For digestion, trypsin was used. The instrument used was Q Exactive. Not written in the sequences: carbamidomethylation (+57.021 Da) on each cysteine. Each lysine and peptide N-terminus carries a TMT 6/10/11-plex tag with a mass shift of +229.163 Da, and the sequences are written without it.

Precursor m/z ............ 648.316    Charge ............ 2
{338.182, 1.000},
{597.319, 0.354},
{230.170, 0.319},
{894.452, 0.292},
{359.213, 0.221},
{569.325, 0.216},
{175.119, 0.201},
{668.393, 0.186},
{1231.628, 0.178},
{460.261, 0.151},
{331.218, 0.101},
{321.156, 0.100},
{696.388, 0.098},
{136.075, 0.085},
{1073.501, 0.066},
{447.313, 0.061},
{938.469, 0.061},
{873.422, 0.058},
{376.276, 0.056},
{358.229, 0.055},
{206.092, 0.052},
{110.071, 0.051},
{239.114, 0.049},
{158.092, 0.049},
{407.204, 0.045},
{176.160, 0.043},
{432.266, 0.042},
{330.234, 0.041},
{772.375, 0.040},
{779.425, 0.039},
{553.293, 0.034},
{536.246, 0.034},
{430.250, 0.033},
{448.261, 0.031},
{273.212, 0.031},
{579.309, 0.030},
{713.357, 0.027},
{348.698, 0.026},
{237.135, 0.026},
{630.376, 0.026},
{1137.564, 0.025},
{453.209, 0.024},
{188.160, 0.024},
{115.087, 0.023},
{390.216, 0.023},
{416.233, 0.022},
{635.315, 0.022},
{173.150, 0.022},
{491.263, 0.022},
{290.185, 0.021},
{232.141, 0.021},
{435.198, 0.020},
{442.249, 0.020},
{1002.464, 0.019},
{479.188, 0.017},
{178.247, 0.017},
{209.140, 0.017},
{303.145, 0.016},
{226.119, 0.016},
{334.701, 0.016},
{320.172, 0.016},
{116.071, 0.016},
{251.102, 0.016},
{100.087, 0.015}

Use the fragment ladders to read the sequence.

Since the precursor at m/z 648.316 has charge 2+, its neutral mass is 1294.617 Da.

The y ions, taken from the C-terminus, build up from water plus a proton (19.018):
y1 175.119: +156.101 = R
y2 338.182: +163.063 = Y
y3 453.209: +115.027 = D
Spacing between the final y ion and MH+: 842.42 = an unresolved gap

b series, read from the N-terminus, starting from a proton (1.007):
b1 359.213: +358.206 = E with the terminal +229.16
b2 460.261: +101.048 = T
b3 597.319: +137.058 = H
b4 696.388: +99.069 = V

The complement of y 453.209 lies 147.04 from b 696.388: M(+15.99)

Peptide match ETHVM(ox)DYR; calc. mass 1294.618 Da.

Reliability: firm
Interpreted peaks:
ion	m/z
Imm-H	110.07
Imm-Y	136.08
y1-17	158.09
y1	175.12
internal HV-28	209.14
cleaved tag	230.17
internal HV	237.14
internal TH	239.11
y2-18	320.17
y2-17	321.16
a1	331.22
y2	338.18
b4^2	348.70
b1	359.21
a2	432.27
y3-18	435.20
b2-18	442.25
y3	453.21
b2	460.26
y4-64	536.25
a3	569.33
b3-18	579.31
b3	597.32
y5-64	635.32
a4	668.39
b4	696.39
y6-64	772.38
b5-64	779.43
y7-64	873.42
b6-64	894.45